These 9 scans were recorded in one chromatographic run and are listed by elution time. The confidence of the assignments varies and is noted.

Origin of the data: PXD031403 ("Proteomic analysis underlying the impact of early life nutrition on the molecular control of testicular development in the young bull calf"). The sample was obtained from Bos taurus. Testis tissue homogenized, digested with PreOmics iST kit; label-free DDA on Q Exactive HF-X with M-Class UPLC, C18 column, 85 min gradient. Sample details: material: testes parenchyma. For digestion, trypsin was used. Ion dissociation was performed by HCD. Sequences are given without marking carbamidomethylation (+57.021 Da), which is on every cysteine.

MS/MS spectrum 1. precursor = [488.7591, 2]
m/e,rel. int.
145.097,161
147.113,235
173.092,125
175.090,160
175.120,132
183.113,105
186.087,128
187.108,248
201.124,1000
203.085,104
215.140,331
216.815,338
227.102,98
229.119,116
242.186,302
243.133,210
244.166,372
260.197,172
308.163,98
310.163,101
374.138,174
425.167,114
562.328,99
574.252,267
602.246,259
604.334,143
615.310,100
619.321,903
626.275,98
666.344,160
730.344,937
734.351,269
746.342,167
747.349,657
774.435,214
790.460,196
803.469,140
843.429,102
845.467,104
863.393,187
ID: MAAVESQLK
Confidence: favoured
Competing matches: n/a
Fragment matches:
147.113,y1
175.090,a2
203.085,b2
242.186,y2-H2O
260.197,y2
604.334,y5
774.435,y7
845.467,y8

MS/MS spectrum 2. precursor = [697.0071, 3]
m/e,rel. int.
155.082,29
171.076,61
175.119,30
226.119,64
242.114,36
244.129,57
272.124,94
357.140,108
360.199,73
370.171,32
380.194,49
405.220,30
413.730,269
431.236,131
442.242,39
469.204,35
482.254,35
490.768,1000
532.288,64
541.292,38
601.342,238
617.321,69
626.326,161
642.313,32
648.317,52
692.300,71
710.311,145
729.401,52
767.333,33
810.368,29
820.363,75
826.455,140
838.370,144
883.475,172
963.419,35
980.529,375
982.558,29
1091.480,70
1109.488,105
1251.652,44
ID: GAP(+15.99)GADGPAGAP(+15.99)GTPGPQGIAGQR
Confidence: uncertain
Competing matches: GAPGADGP(+15.99)AGAP(+15.99)GTPGPQGIAGQR (outside chance)
Fragment matches for the first candidate:
155.082,internal-GP
171.076,internal-P(+15.99)G
175.119,y1
226.119,internal-PQ
242.114,b3
272.124,internal-P(+15.99)GT
357.140,internal-P(+15.99)GAD
360.199,y3
370.171,b5
380.194,internal-PGPQ
405.220,y8-NH3++
413.730,y8++
431.236,y4
442.242,y9++
482.254,y10-NH3++
490.768,y10++
532.288,y11-H2O++
541.292,y11++
601.342,y6
617.321,y13-H2O++
626.326,y13++
692.300,b9-H2O
710.311,b9
729.401,y7
767.333,b10
820.363,b11-H2O
826.455,y8
838.370,b11
883.475,y9
980.529,y10
1091.480,b14-H2O
1109.488,b14
1251.652,y13

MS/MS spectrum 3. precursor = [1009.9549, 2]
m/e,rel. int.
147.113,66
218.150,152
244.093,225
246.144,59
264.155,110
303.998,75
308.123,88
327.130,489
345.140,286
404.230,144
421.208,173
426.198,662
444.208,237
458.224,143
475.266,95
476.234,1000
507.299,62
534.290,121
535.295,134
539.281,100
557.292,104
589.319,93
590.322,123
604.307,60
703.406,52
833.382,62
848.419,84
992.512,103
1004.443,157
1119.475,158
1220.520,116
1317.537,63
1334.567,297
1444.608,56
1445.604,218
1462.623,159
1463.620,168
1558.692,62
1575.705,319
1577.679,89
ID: DQTVIQNTDGNNN(+0.98)EAWAK
Confidence: favoured
Competing matches: DQTVIQNTDGNN(+0.98)NEAWAK (outside chance)
Fragment matches for the first candidate:
147.113,y1
218.150,y2
244.093,b2
327.130,b3-H2O
345.140,b3
404.230,y3
426.198,b4-H2O
444.208,b4
475.266,y4
539.281,b5-H2O
557.292,b5
604.307,y5
833.382,y7
1004.443,y9
1119.475,y10
1220.520,y11
1317.537,y12-NH3
1334.567,y12
1444.608,y13-H2O
1445.604,y13-NH3
1462.623,y13
1463.620,y13 isotope
1558.692,y14-NH3
1575.705,y14

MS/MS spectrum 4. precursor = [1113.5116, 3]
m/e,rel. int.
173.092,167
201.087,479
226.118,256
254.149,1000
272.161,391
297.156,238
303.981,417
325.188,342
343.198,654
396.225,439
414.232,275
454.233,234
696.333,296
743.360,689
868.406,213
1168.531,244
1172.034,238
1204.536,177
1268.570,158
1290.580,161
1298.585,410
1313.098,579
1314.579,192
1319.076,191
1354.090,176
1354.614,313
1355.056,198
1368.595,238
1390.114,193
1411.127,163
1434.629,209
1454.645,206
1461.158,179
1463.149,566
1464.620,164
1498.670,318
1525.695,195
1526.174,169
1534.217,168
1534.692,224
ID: ATVAAGDQPADAEMRDEPKN(+0.98)DVAGGQPQVEAEA
Confidence: uncertain
Competing matches: ATVAAGDQPADAEMRDEPKNDVAGGQ(+0.98)PQVEAEA (outside chance)
Fragment matches for the first candidate:
173.092,b2
201.087,y2-H2O
226.118,internal-QP
254.149,b3-H2O
272.161,b3
297.156,internal-QPA
325.188,b4-H2O
343.198,b4
396.225,b5-H2O
414.232,b5
454.233,internal-PQVE
696.333,b8-H2O
743.360,y7
1168.531,b23-H2O++
1298.585,b26++
1313.098,y25++
1368.595,y14-NH3
1411.127,b28++
1434.629,y27++
1454.645,y28-NH3++
1463.149,y28++
1498.670,y29++
1525.695,y30-NH3++

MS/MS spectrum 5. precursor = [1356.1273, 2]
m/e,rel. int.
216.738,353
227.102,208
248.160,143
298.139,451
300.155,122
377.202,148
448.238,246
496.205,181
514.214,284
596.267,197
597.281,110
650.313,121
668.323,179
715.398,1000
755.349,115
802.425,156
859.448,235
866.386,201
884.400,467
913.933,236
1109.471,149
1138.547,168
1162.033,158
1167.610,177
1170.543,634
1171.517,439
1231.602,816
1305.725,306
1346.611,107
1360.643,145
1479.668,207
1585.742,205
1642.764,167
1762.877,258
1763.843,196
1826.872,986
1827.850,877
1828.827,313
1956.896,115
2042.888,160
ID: EGLAPEASEPSGPQEPM(+15.99)QGSPGLAETK selected as M+1
Confidence: favoured
Competing matches: EGLAPEASEPSGPQEP(+15.99)MQGSPGLAETK selected as M+1 (outside chance)
Fragment matches for the first candidate:
227.102,internal-PE
248.160,y2
298.139,internal-APE
300.155,b3
377.202,y3
448.238,y4
514.214,internal-PEASE
596.267,internal-PSGPQE
597.281,b6
650.313,b7-H2O
668.323,b7
715.398,y7
755.349,b8
802.425,y8
859.448,y9
866.386,b9-H2O
884.400,b9
913.933,y18++
1162.033,y23-NH3++
1170.543,y23++
1231.602,y12
1346.611,precursor-H2O++
1360.643,y13
1479.668,b15
1585.742,y15
1642.764,y16
1826.872,y18

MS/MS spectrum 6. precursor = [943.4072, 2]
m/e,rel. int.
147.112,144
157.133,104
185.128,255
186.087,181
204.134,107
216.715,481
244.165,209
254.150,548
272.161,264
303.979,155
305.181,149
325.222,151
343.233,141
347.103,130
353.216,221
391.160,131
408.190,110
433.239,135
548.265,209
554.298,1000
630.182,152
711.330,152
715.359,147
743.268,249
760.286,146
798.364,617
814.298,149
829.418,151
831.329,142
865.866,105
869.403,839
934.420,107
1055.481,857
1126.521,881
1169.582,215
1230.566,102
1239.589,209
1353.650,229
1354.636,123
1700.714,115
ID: GQCGEN(+0.98)LAWASYDQTGK
Confidence: uncertain
Competing matches: GQ(+0.98)CGENLAWASYDQTGK (outside chance)
Fragment matches for the first candidate:
147.112,y1
157.133,internal-LA-CO
185.128,internal-LA
186.087,b2
204.134,y2
305.181,y3
347.103,internal-CGE
433.239,y4
548.265,y5
630.182,b6-NH3
711.330,y6
743.268,b7-NH3
760.286,b7
798.364,y7
814.298,b8-NH3
831.329,b8
869.403,y8
1055.481,y9
1126.521,y10
1239.589,y11
1354.636,y12
1700.714,y15

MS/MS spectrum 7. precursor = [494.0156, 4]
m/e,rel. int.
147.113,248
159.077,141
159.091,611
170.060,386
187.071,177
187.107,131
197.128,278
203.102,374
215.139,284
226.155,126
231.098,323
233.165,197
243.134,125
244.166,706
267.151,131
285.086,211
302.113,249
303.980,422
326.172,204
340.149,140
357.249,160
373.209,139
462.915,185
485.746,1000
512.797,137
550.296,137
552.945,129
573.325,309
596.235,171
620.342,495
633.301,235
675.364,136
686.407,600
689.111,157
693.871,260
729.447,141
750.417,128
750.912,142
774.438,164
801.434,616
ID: EITELFSQLHVSSKPEK selected as M+1
Confidence: secure
Competing matches: n/a
Order taken from the database: E1-I2, T3-E4, S7-Q8, L9-H10, S12-K14, P15-E16
Fragment matches:
147.113,y1
187.107,y3++
215.139,a2
243.134,b2
326.172,b3-H2O
373.209,y3
462.915,y12+++
512.797,y9++
620.342,y11++
675.364,y6
693.871,y12++
750.417,y13++
750.912,y13++ isotope
774.438,y7

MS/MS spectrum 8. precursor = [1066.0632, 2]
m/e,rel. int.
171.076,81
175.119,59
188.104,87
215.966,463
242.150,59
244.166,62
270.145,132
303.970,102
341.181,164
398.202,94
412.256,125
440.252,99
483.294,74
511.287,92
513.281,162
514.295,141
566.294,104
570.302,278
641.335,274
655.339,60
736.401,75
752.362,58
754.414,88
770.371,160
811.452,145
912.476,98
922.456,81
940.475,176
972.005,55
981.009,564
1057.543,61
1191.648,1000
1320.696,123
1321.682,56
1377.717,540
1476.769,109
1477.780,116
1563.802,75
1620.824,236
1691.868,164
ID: GLP(+15.99)GVAGSVGEP(+15.99)GPLGIAGPP(+15.99)GAR
Confidence: favoured
Competing matches: n/a
Fragment matches:
171.076,internal-P(+15.99)G
175.119,y1
242.150,internal-GIA
270.145,internal-P(+15.99)GV
341.181,b4
398.202,internal-P(+15.99)GVAG
412.256,a5
440.252,b5
483.294,a6
511.287,b6
513.281,y5
570.302,y6
641.335,y7
655.339,b8
736.401,b9-H2O
754.414,b9
811.452,y9
912.476,a11
922.456,b11-H2O
940.475,b11
972.005,y22-H2O++
981.009,y22++
1057.543,precursor-NH3++
1191.648,y13
1320.696,b15
1377.717,b16
1476.769,y16
1477.780,y16 isotope
1563.802,y17
1620.824,y18
1691.868,y19

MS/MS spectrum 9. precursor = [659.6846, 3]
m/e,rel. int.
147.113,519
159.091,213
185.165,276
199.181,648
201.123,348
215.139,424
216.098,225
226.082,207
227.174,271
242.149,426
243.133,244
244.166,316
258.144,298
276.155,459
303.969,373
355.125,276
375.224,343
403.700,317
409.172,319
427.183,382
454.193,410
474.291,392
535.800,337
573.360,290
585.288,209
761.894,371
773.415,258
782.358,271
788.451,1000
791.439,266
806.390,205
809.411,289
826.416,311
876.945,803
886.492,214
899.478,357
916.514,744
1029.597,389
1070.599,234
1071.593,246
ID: ENEVLQSFLQSQVVVEK selected as M+1
Confidence: secure
Competing matches: n/a
Order taken from the database: E1-L5, Q6-F8, S11-Q12
Fragment matches:
147.113,y1
216.098,a2
226.082,b2-H2O
242.149,internal-LQ
258.144,y2-H2O
276.155,y2
355.125,b3-H2O
375.224,y3
454.193,b4-H2O
474.291,y4
573.360,y5
585.288,b5
788.451,y7
899.478,y8-NH3
916.514,y8
1029.597,y9